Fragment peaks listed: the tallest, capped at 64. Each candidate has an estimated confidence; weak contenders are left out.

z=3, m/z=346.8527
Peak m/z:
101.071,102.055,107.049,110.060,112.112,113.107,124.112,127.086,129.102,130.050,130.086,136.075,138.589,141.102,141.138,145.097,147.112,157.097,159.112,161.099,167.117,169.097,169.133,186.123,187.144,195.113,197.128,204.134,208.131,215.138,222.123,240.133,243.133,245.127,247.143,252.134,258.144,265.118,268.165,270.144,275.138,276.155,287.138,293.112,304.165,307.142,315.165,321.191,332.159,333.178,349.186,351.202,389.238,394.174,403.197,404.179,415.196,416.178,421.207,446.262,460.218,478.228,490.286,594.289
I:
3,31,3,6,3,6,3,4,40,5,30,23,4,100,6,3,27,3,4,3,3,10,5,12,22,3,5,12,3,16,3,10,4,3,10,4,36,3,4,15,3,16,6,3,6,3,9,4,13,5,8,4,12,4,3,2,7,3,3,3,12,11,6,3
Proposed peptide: (+57.02)-KYEATLEK
Estimated probability: 75%
Lower-ranked matches: K(+57.02)YEATLEK (prob. 15%)
The peaks do not settle the modification site.
Protein match: Albumin (Alb, P02770); Residues: 376-383; Species: Rattus norvegicus
Interpreted peaks for the leading candidate:
102.055  E immonium
129.102  y1-H2O
130.086  y1-NH3
136.075  Y immonium
147.112  y1
186.123  b1
258.144  y2-H2O
275.138  b4++
276.155  y2
321.191  a2
332.159  b2-NH3
349.186  b2
389.238  y3
460.218  b3-H2O
478.228  b3
490.286  y4

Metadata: Origin (species): Rattus norvegicus. Sample details: method: nanoLC-MS/MS, data-dependent acquisition, label-free. enzyme=trypsin.